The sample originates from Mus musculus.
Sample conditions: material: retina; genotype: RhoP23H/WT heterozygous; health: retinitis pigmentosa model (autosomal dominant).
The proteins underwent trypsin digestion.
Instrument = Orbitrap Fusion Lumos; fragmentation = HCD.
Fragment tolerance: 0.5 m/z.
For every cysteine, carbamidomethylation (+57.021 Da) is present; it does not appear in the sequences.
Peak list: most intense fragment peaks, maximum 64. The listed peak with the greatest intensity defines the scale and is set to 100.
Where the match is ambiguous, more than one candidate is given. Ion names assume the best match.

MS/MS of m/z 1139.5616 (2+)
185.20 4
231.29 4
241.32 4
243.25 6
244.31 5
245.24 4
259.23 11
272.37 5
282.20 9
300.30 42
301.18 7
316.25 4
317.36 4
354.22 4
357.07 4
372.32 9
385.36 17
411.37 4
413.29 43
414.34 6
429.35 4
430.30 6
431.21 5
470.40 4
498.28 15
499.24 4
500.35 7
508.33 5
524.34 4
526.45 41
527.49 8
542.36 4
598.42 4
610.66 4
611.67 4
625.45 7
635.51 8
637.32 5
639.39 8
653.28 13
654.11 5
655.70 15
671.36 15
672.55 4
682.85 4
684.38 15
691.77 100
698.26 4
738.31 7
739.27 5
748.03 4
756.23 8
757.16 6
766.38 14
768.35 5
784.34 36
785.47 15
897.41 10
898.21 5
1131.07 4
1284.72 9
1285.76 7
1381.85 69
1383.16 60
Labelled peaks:
272.37,y2 +PR
500.35,y4 +PM
684.38,y6 +PS
1284.72,y12
1381.85,y13 +P
691.77,y13^2+
748.03,y14^2+ +L
259.23,b2 +EE
372.32,b3 +L
671.36,b6 +PSD
784.34,b7 +L
897.41,b8 +L
385.36,y3-H2O
241.32,b2-H2O
354.22,b3-H2O
653.28,b6-H2O
766.38,b7-H2O
231.29,a2
654.11,b6-H2O isotope
672.55,b6 isotope
785.47,b7 isotope
1285.76,y12 isotope
Putative peptide: EELPSDLLPPTSSPMPSPMPR
Est. probability: 0.90
Modifications: none
Formula: C99H160N24O33S2
Error: +2.9 ppm
Cleavages seen: 9 of 20
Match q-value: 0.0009
Observed mass: 2277.109 Da
Order taken from the database: P4-D6, P10-M15, P16-S17, P18-M19, P20-R21